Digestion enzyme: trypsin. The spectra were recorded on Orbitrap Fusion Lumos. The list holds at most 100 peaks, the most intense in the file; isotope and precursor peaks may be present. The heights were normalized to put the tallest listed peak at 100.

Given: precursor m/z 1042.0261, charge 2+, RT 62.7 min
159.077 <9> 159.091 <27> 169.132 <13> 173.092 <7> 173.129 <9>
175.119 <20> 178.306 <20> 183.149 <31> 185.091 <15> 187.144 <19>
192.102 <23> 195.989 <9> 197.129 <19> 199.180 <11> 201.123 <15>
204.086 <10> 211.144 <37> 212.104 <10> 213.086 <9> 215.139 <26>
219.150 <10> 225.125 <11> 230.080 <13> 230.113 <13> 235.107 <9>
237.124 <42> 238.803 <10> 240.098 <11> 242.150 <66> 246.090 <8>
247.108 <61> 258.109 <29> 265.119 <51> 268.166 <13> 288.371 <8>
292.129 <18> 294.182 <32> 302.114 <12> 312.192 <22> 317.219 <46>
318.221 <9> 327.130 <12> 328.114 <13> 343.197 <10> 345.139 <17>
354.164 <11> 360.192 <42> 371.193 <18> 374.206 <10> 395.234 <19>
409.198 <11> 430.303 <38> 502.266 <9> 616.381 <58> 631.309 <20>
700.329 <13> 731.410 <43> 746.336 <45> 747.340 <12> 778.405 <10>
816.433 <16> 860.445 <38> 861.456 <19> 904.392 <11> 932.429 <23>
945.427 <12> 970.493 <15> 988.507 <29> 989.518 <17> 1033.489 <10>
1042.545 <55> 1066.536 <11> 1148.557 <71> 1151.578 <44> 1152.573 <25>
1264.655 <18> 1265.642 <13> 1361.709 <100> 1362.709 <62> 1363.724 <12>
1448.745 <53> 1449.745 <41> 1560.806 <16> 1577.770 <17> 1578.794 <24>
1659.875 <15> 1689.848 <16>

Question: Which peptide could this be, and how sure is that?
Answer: YTLQESPLYQEDWLGLK
Confidence in the match: firm
Next best: nothing close

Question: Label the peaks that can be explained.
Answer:
m/z 317.219: y3 +GLK
m/z 430.303: y4 +L
m/z 616.381: y5 +W
m/z 731.410: y6 +D
m/z 860.445: y7 +E
m/z 988.507: y8 +Q
m/z 1151.578: y9 +Y
m/z 1264.655: y10 +L
m/z 1361.709: y11 +P
m/z 1448.745: y12 +S
m/z 1577.770: y13 +E
m/z 265.119: b2 +YT
m/z 970.493: y8-H2O
m/z 247.108: b2-H2O
m/z 360.192: b3-H2O
m/z 237.124: a2
m/z 183.149: internal PL-CO
m/z 185.091: internal SP
m/z 187.144: internal TL-CO
m/z 197.129: internal TL-H2O
m/z 211.144: internal PL
m/z 215.139: internal TL
m/z 230.113: internal QE-CO
m/z 240.098: internal QE-H2O
m/z 242.150: internal LQ
m/z 258.109: internal QE
m/z 292.129: internal YQ
m/z 302.114: internal DW
m/z 327.130: internal QES-H2O
m/z 343.197: internal TLQ
m/z 345.139: internal QES
m/z 371.193: internal LQE
m/z 374.206: internal PLY
m/z 502.266: internal PLYQ
m/z 631.309: internal PLYQE
m/z 746.336: internal PLYQED
m/z 159.091: immonium W
m/z 318.221: y3 isotope
m/z 747.340: internal PLYQED isotope
m/z 861.456: y7 isotope
m/z 989.518: y8 isotope
m/z 1152.573: y9 isotope
m/z 1362.709: y11 isotope
m/z 1363.724: y11 2nd isotope
m/z 1449.745: y12 isotope